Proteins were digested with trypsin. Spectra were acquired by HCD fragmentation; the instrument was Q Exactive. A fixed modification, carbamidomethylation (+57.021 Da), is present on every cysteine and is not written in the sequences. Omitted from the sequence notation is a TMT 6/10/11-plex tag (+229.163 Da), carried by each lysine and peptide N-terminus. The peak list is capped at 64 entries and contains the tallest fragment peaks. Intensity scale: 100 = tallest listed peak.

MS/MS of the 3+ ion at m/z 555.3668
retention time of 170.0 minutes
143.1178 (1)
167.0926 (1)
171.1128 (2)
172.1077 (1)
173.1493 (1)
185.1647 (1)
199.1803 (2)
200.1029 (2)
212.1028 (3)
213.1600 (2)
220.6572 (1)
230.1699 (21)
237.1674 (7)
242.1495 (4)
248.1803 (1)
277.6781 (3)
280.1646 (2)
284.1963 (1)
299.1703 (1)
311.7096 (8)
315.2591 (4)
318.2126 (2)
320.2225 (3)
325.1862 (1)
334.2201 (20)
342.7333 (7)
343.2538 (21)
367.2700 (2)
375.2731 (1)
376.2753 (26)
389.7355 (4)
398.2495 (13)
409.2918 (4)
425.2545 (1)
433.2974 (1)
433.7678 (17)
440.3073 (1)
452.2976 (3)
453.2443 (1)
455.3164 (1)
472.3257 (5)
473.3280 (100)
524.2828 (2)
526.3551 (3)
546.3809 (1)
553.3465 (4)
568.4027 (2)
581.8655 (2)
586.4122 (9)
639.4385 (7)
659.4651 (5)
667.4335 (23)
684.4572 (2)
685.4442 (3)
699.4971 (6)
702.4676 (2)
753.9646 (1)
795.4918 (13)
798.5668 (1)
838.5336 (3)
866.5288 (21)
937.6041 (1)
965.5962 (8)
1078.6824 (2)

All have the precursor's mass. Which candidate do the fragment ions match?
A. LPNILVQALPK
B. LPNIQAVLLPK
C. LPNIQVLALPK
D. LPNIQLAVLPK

Answer B: LPNIQAVLLPK. Looking at matched b and y ions, we get 8 for A, 13 for B, 9 for C and 9 for D.

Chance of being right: 0.99
Fragment ions: {"473.33": "y2", "376.28": "y1", "667.43": "b4", "343.25": "b1", "230.17": "tag ion", "866.53": "b6", "795.49": "b5", "586.41": "y3", "965.60": "b7", "237.17": "y2^2+", "639.44": "a4", "699.50": "y4", "315.26": "a1", "242.15": "internal IQ", "212.10": "internal PN", "838.53": "a6", "526.36": "a3", "1078.68": "b8", "524.28": "internal PNIQA", "200.10": "internal QA", "171.11": "internal AV", "568.40": "y3-H2O", "213.16": "internal VL", "299.17": "internal QAV", "937.60": "a7", "143.12": "internal AV-CO", "284.20": "internal AVL", "798.57": "y5", "440.31": "b2", "185.16": "internal VL-CO", "325.19": "internal PNI", "453.24": "internal PNIQ", "172.11": "internal QA-CO", "455.32": "y2-H2O"}